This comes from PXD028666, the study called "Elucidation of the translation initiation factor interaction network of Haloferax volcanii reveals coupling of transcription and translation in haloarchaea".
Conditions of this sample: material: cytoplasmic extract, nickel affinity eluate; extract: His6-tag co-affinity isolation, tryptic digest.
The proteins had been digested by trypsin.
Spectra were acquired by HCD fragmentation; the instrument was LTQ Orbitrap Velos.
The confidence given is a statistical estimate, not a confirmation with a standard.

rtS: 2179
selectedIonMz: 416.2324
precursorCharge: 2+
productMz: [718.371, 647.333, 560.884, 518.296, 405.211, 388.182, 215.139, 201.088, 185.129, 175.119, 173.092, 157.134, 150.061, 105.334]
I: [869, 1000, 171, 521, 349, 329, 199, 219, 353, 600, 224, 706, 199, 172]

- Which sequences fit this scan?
  LAELTER
Confidence in the match: near certain
Other candidates: none in contention

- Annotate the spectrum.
  y1: 175.12
y3: 405.21
y4: 518.30
y5: 647.33
y6: 718.37
b2: 185.13
y3-NH3: 388.18
a2: 157.13
int AE-CO: 173.09
int AE: 201.09
int LT: 215.14